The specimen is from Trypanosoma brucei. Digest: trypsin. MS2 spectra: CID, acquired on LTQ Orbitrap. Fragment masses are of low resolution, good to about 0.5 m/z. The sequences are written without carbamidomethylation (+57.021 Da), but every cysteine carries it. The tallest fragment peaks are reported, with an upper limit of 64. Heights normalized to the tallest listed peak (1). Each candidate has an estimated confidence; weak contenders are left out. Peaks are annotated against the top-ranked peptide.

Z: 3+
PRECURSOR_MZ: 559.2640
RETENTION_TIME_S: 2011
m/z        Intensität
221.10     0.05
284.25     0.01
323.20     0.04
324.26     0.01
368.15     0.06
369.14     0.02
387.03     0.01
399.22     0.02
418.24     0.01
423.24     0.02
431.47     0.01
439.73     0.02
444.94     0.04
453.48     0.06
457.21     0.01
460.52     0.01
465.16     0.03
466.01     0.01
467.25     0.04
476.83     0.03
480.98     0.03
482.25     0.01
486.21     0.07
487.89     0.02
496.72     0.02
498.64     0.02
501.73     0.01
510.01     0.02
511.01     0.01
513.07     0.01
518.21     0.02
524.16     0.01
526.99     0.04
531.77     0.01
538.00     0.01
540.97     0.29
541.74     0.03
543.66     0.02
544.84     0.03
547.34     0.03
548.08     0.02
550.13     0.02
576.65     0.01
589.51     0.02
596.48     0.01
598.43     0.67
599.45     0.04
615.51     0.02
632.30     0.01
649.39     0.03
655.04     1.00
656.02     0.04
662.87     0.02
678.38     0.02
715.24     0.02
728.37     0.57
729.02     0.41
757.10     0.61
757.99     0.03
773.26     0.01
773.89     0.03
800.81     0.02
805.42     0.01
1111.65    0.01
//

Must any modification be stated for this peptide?
No, nothing to report.

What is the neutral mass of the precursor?
Mass (neutral) 1674.770 Da, computed as (m/z − 1.00728) × 3.

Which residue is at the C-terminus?
Arginine [R].

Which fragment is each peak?
467.25 y8++ | 540.97 y9++ | 598.43 y10++ | 655.04 y11++ | 728.37 y12++ | 757.10 y13++ | 221.10 b2+ | 368.15 b3+ | 369.14 b3+ iso1

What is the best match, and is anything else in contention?
YGFIDFATEDDRAR
Posterior probability: 99%

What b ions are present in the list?
b2 and b3.